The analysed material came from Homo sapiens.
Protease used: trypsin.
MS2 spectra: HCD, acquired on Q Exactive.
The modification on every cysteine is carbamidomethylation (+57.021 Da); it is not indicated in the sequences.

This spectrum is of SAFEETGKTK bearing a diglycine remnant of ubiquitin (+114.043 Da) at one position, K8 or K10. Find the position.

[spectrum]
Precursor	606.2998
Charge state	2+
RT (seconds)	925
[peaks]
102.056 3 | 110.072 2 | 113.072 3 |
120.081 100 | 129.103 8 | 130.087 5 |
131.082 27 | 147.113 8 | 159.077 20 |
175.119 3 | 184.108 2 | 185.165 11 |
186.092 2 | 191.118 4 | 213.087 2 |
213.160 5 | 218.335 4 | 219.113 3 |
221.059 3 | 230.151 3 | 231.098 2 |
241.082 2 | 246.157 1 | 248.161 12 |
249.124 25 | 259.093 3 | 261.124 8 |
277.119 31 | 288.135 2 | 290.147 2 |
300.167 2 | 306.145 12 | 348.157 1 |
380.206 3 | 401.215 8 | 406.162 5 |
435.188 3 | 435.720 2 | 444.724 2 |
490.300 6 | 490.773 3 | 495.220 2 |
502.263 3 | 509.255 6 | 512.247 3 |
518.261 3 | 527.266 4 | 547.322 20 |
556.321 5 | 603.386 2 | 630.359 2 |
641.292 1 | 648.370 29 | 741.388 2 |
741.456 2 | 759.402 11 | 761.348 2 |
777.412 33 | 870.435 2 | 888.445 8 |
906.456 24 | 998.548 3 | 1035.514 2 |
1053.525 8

The modified residue is K8: SAFEETGK[GG]TK. Supporting ion data: y1 at 147.113 and y2 at 248.161. Fit: K8, not K10.

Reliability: 99%
Annotated peaks: 102.056 -> E immonium | 120.081 -> F immonium | 129.103 -> y1-H2O | 130.087 -> y1-NH3 | 131.082 -> a2 | 147.113 -> y1 | 159.077 -> b2 | 191.118 -> internal AF-CO | 213.087 -> internal ET-H2O | 219.113 -> internal AF | 230.151 -> y2-H2O | 231.098 -> internal ET | 241.082 -> internal EE-H2O | 248.161 -> y2 | 249.124 -> internal FE-CO | 259.093 -> internal EE | 277.119 -> internal FE | 288.135 -> b3-H2O | 300.167 -> internal GK[GG] | 306.145 -> b3 | 348.157 -> internal AFE | 380.206 -> y6-H2O^2+ | 401.215 -> internal TGK[GG] | 406.162 -> internal FEE | 435.188 -> b4 | 444.724 -> y7-H2O^2+ | 490.300 -> y3 | 502.263 -> internal TGK[GG]T | 518.261 -> y8-H2O^2+ | 527.266 -> y8^2+ | 547.322 -> y4 | 630.359 -> y5-H2O | 648.370 -> y5 | 759.402 -> y6-H2O | 777.412 -> y6 | 888.445 -> y7-H2O | 906.456 -> y7 | 1035.514 -> y8-H2O | 1053.525 -> y8